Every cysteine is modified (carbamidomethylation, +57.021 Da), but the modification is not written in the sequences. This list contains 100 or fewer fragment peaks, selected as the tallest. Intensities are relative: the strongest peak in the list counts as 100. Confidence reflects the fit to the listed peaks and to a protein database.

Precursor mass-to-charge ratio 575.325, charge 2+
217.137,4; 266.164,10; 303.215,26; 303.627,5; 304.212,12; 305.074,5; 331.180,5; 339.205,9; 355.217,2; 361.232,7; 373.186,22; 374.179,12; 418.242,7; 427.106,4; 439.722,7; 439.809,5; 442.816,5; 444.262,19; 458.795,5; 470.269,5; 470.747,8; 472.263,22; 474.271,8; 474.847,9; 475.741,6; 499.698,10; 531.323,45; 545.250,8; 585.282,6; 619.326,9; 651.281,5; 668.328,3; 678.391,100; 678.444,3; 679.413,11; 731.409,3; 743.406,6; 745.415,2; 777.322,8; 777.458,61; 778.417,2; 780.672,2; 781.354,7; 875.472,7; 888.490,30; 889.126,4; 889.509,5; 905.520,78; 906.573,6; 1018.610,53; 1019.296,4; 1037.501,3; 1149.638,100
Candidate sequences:
* MIQVFLDKR (99%)
Formula: C52H88N14O13S; Monoisotopic mass: 1148.6376 Da; Share of listed intensity explained: 72%; Backbone bonds with an ion: 7 of 8; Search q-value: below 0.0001; Source protein: Chorismate synthase (aroC, B8H3W7); Organism: Caulobacter vibrioides; Termini: one end was not made by the enzyme; Residues the ladder does not order: K8-R9
Peak annotations:
m/z 217.137: a2
m/z 266.164: y4^2
m/z 303.215: y2
m/z 373.186: b3
m/z 418.242: y3
m/z 444.262: y7-18^2
m/z 472.263: b4
m/z 531.323: y4
m/z 619.326: b5
m/z 678.391: y5
m/z 777.458: y6
m/z 888.490: y7-17
m/z 905.520: y7
m/z 1018.610: y8
m/z 1149.638: parent

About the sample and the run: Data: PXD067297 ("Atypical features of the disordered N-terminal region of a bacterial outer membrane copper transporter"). Taxon: Caulobacter vibrioides NA1000. Recorded for this sample: strain: NA1000; medium: PYE. Enzyme used for proteolysis: trypsin. Acquisition instrument: timsTOF Pro.